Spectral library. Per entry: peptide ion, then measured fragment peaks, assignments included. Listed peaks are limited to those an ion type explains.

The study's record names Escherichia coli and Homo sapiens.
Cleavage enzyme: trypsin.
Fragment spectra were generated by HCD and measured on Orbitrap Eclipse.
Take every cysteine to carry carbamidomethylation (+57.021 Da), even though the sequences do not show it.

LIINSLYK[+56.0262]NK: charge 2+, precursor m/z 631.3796
    129.102; 17 <y1-H2O>
    130.086; 3 <y1-NH3>
    136.076; 16 <imm Y>
    147.113; 7 <y1>
    173.128; 4 <int SL-CO>
    183.113; 4 <int SL-H2O>
    199.180; 100 <a2>
    200.139; 3 <int IN-CO>
    201.123; 5 <int SL>
    202.082; 2 <int NS>
    227.175; 63 <b2>
    228.134; 10 <int IN>
    244.129; 3 <y2-NH3>
    261.156; 14 <y2>
    297.156; 5 <int INS-H2O>
    299.171; 4 <int K[+56.0262]N>
    315.166; 11 <int INS>
    340.259; 5 <b3>
    341.219; 2 <int IIN>
    348.192; 6 <int YK[+56.0262]>
    428.251; 8 <y3-NH3>
    445.277; 26 <y3>
    461.276; 3 <int LYK[+56.0262]>
    462.235; 4 <int YK[+56.0262]N>
    478.230; 3 <int NSLY>
    509.291; 3 <y8-H2O 2+>
    518.296; 3 <y8 2+>
    523.324; 2 <b5-H2O>
    541.335; 2 <b5>
    548.307; 2 <int SLYK[+56.0262]>
    591.315; 3 <y4-NH3>
    608.340; 33 <y4>
    721.424; 15 <y5>
    790.445; 2 <y6-H2O>
    808.456; 34 <y6>
    904.488; 4 <y7-H2O>
    905.474; 8 <y7-NH3>
    922.498; 57 <y7>
    1017.572; 2 <y8-H2O>
    1018.558; 9 <y8-NH3>
    1035.581; 63 <y8>
    1148.665; 4 <y9>
Posterior probability: 90%